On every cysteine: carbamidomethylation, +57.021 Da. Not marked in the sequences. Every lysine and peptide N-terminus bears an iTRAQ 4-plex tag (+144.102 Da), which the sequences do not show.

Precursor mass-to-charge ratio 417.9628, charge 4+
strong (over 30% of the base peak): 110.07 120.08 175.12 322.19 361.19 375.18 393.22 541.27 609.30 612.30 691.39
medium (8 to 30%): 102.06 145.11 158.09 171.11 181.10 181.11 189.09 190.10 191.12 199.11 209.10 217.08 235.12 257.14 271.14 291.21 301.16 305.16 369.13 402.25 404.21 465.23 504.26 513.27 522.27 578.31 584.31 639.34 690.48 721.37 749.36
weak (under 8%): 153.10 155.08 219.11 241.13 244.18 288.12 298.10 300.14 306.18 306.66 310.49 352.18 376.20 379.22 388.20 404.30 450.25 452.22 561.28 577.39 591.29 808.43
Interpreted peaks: y(1) = 175.12; y(2) = 322.19; y(3) = 393.22; y(4) = 522.27; y(5) = 609.30; b(1) = 244.18; b(2) = 404.21; b(3) = 541.27; b(3)++ = 271.14; b(4) = 612.30; b(4)++ = 306.66; b(5) = 749.36; b(5)++ = 375.18; y(1)-NH3 = 158.09; y(2)-NH3 = 305.16; y(3)-NH3 = 376.20; y(4)-H2O = 504.26; y(5)-H2O = 591.29; b(7)-H2O++ = 465.23; a(3) = 513.27; a(4) = 584.31; a(5) = 721.37; int(PT-CO) = 171.11; int(PT-H2O) = 181.10; int(HA-CO) = 181.11; int(SE-CO) = 189.09; int(AF-CO) = 191.12; int(PT) = 199.11; int(HA) = 209.10; int(SE) = 217.08; int(AF) = 219.11; int(HP) = 235.12; int(SEA) = 288.12; int(CH) = 298.10; int(CHA) = 369.13; immonium E = 102.06; immonium H = 110.07; immonium F = 120.08; whole tag = 145.11
ID: VCHAHPTLSEAFR
Match confidence: confident
Not ruled out: none
Elemental formula: C70[13C]3H113N22[15N]O20S
Calculated mass: 1667.8324 Da
Precursor error: -6.2 ppm
Bonds covered: 10 of 12
Source protein: Dihydrolipoyl dehydrogenase, mitochondrial (Dld, O08749)
Location: 483-495
Species: Mus musculus
Observed mass: 1667.822 Da
Order not shown by the fragments: P6-L8

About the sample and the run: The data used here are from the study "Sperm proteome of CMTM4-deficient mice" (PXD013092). organism=Mus musculus. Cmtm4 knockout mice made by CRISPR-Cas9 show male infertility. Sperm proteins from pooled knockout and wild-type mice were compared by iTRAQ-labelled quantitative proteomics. Sample details: material: sperm; itraq mix: Cmtm4 knockout and wild type. The peptides come from proteins digested with trypsin. Mass spectrometer: Q Exactive.